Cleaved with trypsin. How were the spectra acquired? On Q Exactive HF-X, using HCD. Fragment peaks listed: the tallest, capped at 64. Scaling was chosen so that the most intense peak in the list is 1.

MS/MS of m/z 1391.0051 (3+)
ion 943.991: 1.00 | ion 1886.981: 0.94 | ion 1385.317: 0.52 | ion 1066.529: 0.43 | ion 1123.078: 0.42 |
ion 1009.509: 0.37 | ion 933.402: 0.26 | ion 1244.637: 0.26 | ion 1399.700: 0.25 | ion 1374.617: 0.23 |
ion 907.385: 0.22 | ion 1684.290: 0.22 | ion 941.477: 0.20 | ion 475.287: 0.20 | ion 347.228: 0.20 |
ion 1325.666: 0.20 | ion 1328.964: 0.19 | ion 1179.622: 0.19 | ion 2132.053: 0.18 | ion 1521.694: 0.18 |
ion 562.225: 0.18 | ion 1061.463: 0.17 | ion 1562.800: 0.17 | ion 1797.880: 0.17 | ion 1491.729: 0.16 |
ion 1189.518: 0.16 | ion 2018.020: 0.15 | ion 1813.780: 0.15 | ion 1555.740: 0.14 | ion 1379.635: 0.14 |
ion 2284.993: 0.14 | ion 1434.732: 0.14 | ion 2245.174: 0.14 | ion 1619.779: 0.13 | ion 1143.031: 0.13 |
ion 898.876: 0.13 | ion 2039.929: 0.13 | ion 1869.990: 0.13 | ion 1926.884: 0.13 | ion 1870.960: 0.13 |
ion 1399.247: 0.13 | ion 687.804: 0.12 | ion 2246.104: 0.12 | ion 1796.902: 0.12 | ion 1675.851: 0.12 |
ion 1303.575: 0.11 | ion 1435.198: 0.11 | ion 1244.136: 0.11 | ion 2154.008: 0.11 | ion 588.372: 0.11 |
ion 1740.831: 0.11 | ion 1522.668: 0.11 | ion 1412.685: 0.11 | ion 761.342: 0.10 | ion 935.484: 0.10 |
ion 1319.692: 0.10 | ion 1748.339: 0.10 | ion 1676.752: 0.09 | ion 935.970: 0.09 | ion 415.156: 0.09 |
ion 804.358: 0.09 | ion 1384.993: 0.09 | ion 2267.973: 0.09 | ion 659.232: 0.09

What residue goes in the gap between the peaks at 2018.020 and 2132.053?
The observed gap, 114.033, agrees with the residue mass of asparagine (N), 114.043.

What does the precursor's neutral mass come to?
(m/z − 1.00728) × 3 = 4169.993 Da.

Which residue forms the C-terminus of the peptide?
Lysine (K).

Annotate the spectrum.
347.228 y3
475.287 y4
588.372 y5
1319.692 y11
1562.800 y13
1675.851 y14
1886.981 y16
943.991 y16^2
2018.020 y17
1009.509 y17^2
2132.053 y18
1066.529 y18^2
2245.174 y19
1123.078 y19^2
1179.622 y20^2
1244.136 y21^2
1325.666 y22^2
1434.732 y24^2
1491.729 y25^2
1619.779 y27^2
1684.290 y28^2
1748.339 y29^2
415.156 b4
562.225 b5
804.358 b7
933.402 b8
1061.463 b9
1189.518 b10
1303.575 b11
1374.617 b12
687.804 b12^2
1521.694 b13
761.342 b13^2
1813.780 b15
907.385 b15^2
1926.884 b16
2039.929 b17
2154.008 b18
2284.993 b19
1143.031 b19^2
935.484 y16-NH3^2
1796.902 y30-NH3^2
659.232 b6-NH3
898.876 b15-NH3^2
2267.973 b19-NH3
1384.993 prec-H2O^3
1385.317 prec-NH3^3
1244.637 y21^2 M+1

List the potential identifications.
ADNNFNKEQQNAFYEILNMPNLNEEQRNGFIQSLK 99%

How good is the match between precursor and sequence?
The error is +1.7 ppm, given a calculated m/z of 1391.0028.

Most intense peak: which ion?
The peak at m/z 943.991 is assigned to y16^2, which represents the last 16 residues (PNLNEEQRNGFIQSLK), charge 2+.

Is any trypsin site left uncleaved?
Count: 2. Location: after K7 and R27.

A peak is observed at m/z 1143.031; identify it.
m/z 1143.031 represents b19^2, namely the first 19 residues (ADNNFNKEQQNAFYEILNM), charge 2+.